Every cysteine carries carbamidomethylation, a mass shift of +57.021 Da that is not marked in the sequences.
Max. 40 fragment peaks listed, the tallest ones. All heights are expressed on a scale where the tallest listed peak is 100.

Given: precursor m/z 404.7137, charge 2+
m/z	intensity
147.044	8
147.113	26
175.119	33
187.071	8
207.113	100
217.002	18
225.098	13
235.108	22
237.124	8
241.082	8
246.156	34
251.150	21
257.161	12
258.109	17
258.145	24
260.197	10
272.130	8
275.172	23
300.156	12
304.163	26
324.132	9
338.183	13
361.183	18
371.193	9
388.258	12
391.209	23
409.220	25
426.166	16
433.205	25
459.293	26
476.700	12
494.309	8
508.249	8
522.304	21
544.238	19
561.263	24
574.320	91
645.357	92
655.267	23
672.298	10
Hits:
#1 YADALQK (99%)
Formula: C36H57N9O12
Calculated mass: 807.4127 Da
Bonds covered: 6 of 6
Neutral mass: 807.413 Da
Order not shown by the fragments: none
Annotated peaks:
147.113	y1
187.071	internal AD
207.113	a2
235.108	b2
257.161	y2-H2O
258.109	internal ADA
258.145	y2-NH3
275.172	y2
300.156	internal DAL
371.193	internal ADAL
388.258	y3
459.293	y4
574.320	y5
645.357	y6
Likely interfering peptide: LHSALEQEER [z=3] - y1 175.119, b2 251.150, y2 304.163, b3 338.183, b4 409.220, y3 433.205, b5 522.304, y4 561.263

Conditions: The sample derives from Bos taurus. The study asks how a high versus moderate plane of nutrition from 2 to 12 weeks of age affects the proteome of the hypothalamic arcuate nucleus in dairy bull calves, in the context of earlier reproductive development. Arcuate nucleus tissue was collected at 12 weeks of age from calves in both diet groups and analysed by label-free proteomics, alongside miRNA and mRNA sequencing. Proteolytic enzyme: trypsin. The spectra come from Q Exactive HF, and fragmentation was by HCD.